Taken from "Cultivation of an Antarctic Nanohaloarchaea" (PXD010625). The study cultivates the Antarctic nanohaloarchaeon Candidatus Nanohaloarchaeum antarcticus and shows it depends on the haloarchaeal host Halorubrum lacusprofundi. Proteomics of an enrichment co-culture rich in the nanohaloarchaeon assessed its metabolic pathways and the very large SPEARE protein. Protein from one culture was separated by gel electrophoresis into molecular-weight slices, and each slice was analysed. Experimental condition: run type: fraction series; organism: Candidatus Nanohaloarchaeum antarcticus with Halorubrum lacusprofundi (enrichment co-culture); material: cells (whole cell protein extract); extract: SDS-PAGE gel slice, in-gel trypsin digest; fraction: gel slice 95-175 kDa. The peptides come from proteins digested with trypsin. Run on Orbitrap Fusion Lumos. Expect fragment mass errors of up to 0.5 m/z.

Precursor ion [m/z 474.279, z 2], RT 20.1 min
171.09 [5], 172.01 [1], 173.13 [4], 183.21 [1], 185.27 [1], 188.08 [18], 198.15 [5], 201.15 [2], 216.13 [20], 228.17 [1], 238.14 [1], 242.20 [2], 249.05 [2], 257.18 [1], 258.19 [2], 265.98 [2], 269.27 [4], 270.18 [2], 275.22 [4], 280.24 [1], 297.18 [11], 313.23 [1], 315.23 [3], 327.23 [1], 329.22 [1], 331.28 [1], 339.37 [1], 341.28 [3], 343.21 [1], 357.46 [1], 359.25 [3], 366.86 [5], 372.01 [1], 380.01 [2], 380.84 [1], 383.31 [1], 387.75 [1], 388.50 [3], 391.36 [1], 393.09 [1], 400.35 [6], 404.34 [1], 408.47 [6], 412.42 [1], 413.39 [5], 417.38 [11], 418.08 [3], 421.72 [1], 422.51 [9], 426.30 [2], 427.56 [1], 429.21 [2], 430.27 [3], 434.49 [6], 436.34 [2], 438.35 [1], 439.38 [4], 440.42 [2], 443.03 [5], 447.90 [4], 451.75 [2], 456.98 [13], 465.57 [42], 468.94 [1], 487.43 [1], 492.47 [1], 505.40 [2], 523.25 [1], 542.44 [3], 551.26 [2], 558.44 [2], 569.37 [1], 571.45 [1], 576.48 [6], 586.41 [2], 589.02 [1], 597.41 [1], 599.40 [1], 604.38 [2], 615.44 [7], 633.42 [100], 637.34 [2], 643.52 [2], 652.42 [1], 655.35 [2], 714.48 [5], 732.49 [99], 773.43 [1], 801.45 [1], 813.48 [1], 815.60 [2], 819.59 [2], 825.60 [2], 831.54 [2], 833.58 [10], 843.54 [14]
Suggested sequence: NTVGTSLKK - 99%
Calculated monoisotopic mass: 946.5447 Da | Bond coverage: 5 of 8 | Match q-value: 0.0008
Labelled peaks: {"188.08": "a2", "198.15": "b2-H2O", "216.13": "b2", "275.22": "y2", "297.18": "b3-H2O", "315.23": "b3", "366.86": "y7++", "417.38": "y8++", "465.57": "precursor-H2O++", "576.48": "y5", "615.44": "y6-H2O", "633.42": "y6", "655.35": "b7-H2O", "714.48": "y7-H2O", "732.49": "y7", "815.60": "y8-H2O", "833.58": "y8"}